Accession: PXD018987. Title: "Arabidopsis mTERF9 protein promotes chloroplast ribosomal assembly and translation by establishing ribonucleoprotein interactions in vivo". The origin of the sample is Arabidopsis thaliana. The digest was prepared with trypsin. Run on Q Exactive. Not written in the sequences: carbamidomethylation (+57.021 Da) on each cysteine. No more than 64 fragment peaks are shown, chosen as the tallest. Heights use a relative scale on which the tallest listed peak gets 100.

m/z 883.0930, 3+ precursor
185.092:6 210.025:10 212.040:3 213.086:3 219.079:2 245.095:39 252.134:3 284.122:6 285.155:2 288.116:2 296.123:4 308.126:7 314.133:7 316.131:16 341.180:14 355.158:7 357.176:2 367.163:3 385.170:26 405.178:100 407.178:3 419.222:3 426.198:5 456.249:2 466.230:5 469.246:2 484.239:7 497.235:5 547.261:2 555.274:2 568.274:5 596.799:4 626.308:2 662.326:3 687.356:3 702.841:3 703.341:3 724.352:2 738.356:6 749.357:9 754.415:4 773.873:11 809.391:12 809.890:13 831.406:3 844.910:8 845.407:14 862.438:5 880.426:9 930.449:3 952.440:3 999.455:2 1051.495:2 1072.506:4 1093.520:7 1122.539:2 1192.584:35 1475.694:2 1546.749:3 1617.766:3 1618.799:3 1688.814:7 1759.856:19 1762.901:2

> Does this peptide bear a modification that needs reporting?
Yes, record oxidation on M24.

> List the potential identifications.
AVEIHHGWYVPDAAAAAPSEAVPM(+15.99)AA - 99%

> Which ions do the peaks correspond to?
PS internal at 185.09 | PD internal at 213.09 | M(+15.99)A internal at 219.08 | PM(+15.99) internal at 245.10 | PDA internal at 284.12 | AAAA internal at 285.16 | SEA internal at 288.12 | PSE-H2O internal at 296.12 | y3 at 308.13 | PSE internal at 314.13 | PM(+15.99)A internal at 316.13 | y4-CH4SO at 341.18 | PDAA internal at 355.16 | APSE internal at 385.17 | y4 at 405.18 | PDAAA internal at 426.20 | PSEAV internal at 484.24 | PDAAAA internal at 497.24 | b9++ at 547.26 | b10++ at 596.80 | b6 at 687.36 | b12++ at 702.84 | b12++ M+1 at 703.34 | b13++ at 738.36 | b14++ at 773.87 | b15++ at 809.39 | b15++ M+1 at 809.89 | b16++ at 844.91 | b16++ M+1 at 845.41 | b17++ at 880.43 | b8 at 930.45 | b21++ at 1072.51 | b9 at 1093.52 | b10 at 1192.58 | b13 at 1475.69 | b14 at 1546.75 | b15 at 1617.77 | b16 at 1688.81 | b17 at 1759.86